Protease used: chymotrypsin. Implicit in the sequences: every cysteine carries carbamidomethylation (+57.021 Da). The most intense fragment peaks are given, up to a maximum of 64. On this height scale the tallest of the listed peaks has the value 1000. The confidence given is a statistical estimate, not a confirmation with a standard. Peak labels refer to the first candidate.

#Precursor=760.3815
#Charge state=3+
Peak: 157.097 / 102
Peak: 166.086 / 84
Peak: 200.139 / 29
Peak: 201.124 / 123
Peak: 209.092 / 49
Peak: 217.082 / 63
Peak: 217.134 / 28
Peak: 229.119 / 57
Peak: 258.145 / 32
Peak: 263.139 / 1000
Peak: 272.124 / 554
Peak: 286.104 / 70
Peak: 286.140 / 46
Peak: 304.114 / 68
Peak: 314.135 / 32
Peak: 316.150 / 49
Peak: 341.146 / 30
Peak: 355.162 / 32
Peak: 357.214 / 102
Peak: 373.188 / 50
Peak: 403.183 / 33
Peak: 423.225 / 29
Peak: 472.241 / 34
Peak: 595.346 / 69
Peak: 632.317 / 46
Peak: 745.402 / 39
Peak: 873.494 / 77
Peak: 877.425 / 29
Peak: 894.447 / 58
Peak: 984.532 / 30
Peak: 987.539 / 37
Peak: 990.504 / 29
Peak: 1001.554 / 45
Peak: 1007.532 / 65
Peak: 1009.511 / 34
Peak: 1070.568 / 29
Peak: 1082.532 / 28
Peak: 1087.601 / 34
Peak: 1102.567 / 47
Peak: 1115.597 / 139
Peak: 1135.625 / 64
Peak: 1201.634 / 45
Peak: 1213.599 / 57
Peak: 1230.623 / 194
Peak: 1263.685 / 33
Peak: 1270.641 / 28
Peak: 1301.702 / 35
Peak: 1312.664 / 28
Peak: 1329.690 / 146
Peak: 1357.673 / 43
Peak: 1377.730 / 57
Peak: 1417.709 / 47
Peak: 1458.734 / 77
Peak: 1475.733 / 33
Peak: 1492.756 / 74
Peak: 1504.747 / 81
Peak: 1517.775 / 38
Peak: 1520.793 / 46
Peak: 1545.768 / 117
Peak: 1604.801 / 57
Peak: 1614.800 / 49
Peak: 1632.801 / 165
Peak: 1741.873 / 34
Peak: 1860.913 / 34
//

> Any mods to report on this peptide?
None.

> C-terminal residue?
The residue is phenylalanine (F).

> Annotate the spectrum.
166.086 → y1
263.139 → y2
894.447 → y7
1007.532 → y8
1135.625 → y9
1263.685 → y10
1377.730 → y11
1492.756 → y12
157.097 → b2
272.124 → b3
472.241 → b5
1741.873 → b16
373.188 → y3-H2O
877.425 → y7-NH3
990.504 → y8-NH3
1475.733 → y12-NH3
201.124 → internal LS
217.082 → internal SE
229.119 → internal DL
286.104 → internal SSE-H2O
286.140 → internal GDL
304.114 → internal SSE
316.150 → internal DLS
403.183 → internal DLSS

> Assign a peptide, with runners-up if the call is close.
VGDLSSEVDNQKLREAFQPF
Posterior probability: 99%

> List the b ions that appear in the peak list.
b2, b3, b5 and b16.

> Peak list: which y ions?
y1, y2, y7, y8, y9, y10, y11 and y12.